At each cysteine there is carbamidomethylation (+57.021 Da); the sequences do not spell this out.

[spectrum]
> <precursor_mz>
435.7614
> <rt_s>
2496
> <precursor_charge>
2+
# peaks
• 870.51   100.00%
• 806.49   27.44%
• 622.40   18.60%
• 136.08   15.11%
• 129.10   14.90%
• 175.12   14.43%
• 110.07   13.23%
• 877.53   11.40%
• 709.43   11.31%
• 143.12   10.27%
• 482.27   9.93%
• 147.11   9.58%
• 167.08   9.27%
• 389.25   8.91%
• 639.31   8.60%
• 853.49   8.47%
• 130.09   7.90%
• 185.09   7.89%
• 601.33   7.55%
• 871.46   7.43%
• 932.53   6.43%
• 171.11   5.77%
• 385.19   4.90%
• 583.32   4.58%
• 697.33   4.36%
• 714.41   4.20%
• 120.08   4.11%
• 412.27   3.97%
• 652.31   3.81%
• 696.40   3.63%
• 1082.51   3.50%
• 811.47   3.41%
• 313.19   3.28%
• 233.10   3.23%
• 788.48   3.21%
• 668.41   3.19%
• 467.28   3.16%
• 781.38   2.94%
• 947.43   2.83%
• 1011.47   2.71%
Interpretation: RLPDKNK 0.65 or RLPDTLR 0.10
Different peptides fit this precursor.
Precursor neutral mass: 869.508 Da
Ions assigned under the best match:
147.11 y_1
389.25 y_3
601.33 y_5
714.41 y_6
482.27 b_4
129.10 y_1-H2O
130.09 y_1-NH3
583.32 y_5-H2O
696.40 y_6-H2O
870.51 parent

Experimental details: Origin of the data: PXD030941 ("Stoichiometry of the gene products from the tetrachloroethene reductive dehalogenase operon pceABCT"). enzyme=trypsin. The experiment used Orbitrap Exploris 480 as its mass spectrometer.